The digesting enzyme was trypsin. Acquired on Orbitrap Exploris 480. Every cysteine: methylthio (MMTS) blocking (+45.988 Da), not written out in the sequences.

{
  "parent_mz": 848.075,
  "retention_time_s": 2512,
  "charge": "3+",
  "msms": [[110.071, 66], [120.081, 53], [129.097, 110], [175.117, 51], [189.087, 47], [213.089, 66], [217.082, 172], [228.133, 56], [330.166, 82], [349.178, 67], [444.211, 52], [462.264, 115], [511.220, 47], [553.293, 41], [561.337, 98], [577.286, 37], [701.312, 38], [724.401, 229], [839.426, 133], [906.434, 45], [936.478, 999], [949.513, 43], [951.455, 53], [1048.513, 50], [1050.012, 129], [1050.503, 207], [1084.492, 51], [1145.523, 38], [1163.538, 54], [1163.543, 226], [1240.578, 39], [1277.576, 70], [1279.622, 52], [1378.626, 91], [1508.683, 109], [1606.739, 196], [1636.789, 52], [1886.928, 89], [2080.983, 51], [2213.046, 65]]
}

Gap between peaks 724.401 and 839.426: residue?
For a gap of 115.025, the match is aspartate (D), with residue mass 115.027.

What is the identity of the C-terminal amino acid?
R, arginine.

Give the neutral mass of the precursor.
2541.203 Da, obtained as 3 × (m/z − 1.00728).

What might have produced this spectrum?
TDLNPDHLKGGDDLDPDYVLSSR
Estimated confidence: firm
Next best: none

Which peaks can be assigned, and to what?
y1 175.117, y3 349.178, y4 462.264, y5 561.337, y6 724.401, y7 839.426, y8 936.478, y11 1279.622, y14 1508.683, y15 1636.789, y17 1886.928, y19++ 1050.012, y20 2213.046, b2 217.082, b3 330.166, b4 444.211, b8 906.434, b13 1378.626, b15 1606.739, a2 189.087, int PD 213.089, int LN 228.133, imm(H) 110.071

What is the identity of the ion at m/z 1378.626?
The peak at m/z 1378.626 is the ion b13, which here means the first 13 residues (TDLNPDHLKGGDD), charge 1+.

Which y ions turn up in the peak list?
y1, y3, y4, y5, y6, y7, y8, y11, y14, y15, y17, y19 and y20.

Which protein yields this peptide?
creatine kinase (CKB, A0AAD8CGR3, Acipenser oxyrinchus), residues 108 to 130.

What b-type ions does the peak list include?
b2, b3, b4, b8, b13 and b15.